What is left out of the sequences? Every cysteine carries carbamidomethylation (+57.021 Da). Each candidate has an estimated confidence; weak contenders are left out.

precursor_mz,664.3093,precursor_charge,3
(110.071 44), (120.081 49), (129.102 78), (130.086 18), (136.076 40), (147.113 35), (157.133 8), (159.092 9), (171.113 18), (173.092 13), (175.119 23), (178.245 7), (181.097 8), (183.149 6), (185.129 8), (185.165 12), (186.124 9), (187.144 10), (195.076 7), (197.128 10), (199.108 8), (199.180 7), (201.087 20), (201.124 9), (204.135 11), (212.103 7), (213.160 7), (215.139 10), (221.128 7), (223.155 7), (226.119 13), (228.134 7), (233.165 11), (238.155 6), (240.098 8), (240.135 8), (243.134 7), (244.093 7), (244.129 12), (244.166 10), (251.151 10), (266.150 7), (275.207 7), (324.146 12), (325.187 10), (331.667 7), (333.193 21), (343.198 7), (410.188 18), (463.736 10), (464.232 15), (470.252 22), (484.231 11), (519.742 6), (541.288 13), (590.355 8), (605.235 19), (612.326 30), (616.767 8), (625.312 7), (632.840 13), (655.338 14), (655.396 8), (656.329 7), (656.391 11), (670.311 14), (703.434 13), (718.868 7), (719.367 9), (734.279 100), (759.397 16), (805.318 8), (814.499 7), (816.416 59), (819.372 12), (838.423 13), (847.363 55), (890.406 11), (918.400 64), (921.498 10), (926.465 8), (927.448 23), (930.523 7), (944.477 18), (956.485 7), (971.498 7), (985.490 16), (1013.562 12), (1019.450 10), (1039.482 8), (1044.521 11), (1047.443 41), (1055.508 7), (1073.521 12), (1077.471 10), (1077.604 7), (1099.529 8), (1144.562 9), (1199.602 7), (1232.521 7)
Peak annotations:
110.071,imm H
120.081,imm F
129.102,y1-H2O
130.086,y1-NH3
147.113,y1
157.133,IA-CO internal
159.092,imm W
173.092,AE-CO internal
185.129,IA internal
201.087,AE internal
215.139,EI-CO internal
243.134,EI internal
324.146,HW internal
333.193,y2
464.232,y8-NH3^2
470.252,y3
541.288,y4
605.235,b5
612.326,y5
616.767,b11^2
734.279,b6
759.397,y6
816.416,y7
819.372,a7
847.363,b7
890.406,a8
918.400,b8
927.448,y8-NH3
944.477,y8
1019.450,a9
1047.443,b9
1055.508,y9-H2O
1073.521,y9
1144.562,y10
1232.521,b11
Possible sequences:
* SDRMDEIAEQGFAAHWK - secure, 99%
Elemental formula: C86H127N25O28S | Error: +2.9 ppm | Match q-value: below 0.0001 | Residues the ladder does not order: S1-D5

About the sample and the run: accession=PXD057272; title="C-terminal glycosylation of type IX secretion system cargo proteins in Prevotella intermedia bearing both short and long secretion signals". Organism: Prevotella intermedia ATCC 25611 = DSM 20706. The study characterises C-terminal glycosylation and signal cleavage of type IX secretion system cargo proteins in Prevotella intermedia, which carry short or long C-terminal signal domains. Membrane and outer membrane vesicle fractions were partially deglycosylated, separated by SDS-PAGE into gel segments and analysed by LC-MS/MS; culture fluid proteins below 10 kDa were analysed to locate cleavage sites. Sample conditions: strain: ATCC 25611; medium: brain-heart infusion and tryptic soy broth with hemin, vitamin K and cysteine; time: 24 h growth. The protease here was trypsin. Recorded on Orbitrap Fusion Lumos.